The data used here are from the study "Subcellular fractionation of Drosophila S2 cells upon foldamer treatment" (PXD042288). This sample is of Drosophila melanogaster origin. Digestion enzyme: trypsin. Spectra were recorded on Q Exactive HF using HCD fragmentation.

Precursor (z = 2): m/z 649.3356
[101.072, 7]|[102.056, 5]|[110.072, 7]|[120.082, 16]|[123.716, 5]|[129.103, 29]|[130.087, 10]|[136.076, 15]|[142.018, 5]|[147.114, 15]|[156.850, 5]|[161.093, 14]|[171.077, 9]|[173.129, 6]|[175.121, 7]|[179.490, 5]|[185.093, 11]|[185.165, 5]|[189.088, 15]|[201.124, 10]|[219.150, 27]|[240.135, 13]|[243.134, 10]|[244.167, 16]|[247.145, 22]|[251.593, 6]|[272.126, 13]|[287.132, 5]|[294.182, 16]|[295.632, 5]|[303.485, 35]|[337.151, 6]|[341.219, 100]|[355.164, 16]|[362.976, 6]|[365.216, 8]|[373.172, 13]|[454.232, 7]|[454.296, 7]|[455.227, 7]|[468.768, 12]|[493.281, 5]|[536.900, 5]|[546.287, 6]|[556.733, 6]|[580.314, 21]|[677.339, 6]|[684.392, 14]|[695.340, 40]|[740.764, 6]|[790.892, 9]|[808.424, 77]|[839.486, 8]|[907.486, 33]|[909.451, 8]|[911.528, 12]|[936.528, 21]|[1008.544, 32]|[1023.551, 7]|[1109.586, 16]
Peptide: TSTTVLDSQAFK [very high, 99%]
Modifications: none
Species: Drosophila melanogaster
Precursor neutral mass: 1296.657 Da
Residues whose order the peaks leave open: T1-S2
Fragment ions: 101.07 = Q immonium | 120.08 = F immonium | 129.10 = y1-H2O | 130.09 = y1-NH3 | 147.11 = y1 | 161.09 = a2 | 171.08 = b2-H2O | 173.13 = int(TV-CO) | 189.09 = b2 | 201.12 = int(TV) | 272.13 = b3-H2O | 294.18 = y2 | 365.22 = y3 | 373.17 = b4-H2O | 493.28 = y4 | 546.29 = y10-H2O++ | 580.31 = y5 | 677.34 = y6-H2O | 695.34 = y6 | 808.42 = y7 | 907.49 = y8 | 1008.54 = y9 | 1109.59 = y10